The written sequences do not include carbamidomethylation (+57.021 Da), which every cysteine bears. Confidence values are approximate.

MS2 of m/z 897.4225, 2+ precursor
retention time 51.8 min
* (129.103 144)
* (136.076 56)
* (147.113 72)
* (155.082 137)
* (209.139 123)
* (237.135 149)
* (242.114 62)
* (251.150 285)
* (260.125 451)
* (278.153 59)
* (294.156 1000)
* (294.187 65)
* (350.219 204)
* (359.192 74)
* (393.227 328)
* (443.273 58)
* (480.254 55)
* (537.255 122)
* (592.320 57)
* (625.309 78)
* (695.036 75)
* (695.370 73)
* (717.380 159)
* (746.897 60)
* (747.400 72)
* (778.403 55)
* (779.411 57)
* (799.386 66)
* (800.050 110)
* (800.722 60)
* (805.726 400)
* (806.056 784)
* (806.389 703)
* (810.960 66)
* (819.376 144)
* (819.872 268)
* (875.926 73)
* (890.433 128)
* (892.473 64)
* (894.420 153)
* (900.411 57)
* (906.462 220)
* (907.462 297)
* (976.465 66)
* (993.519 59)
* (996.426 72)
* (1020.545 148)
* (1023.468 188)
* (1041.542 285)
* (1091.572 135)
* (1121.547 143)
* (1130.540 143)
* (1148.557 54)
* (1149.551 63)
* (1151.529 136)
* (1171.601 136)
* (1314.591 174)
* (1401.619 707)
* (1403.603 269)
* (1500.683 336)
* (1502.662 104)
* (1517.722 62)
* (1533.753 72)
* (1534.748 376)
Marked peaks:
ion	m/z
y1	147.113
y2	278.153
y4	537.255
y7	894.420
y8	1023.468
y9	1151.529
y10	1314.591
y11	1401.619
y12	1500.683
y13²⁺	819.376
b2	294.156
b3	393.227
b4	480.254
b7	900.411
b5-H2O	625.309
a1	129.103
imm Y	136.076
y13²⁺ isotope	819.872
Proposed sequence: [Carbamyl]-IHVSYQETQQMQMK [99%]
PTMs: carbamylation on the N-terminus | Elemental formula: C75H120N22O25S2 | Calculated mass: 1792.8236 Da | Matched intensity: 36% | Cleavages seen: 10 of 13 | Protein match: Kinectin (KTN1, Q86UP2) | Neutral mass: 1792.830 Da | Order not fixed by the main ion series: T8-Q10, M11-Q12

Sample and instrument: The sample derives from Homo sapiens. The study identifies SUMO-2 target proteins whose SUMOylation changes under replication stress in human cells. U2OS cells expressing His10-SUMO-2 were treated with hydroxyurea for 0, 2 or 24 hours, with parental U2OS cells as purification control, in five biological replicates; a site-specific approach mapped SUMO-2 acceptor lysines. Conditions of this sample: strain: U2OS; treatment: untreated; time: 0 h; extract: His10-SUMO-2 conjugate purification (denaturing). Protein digestion was performed with trypsin. The fragments were produced by HCD.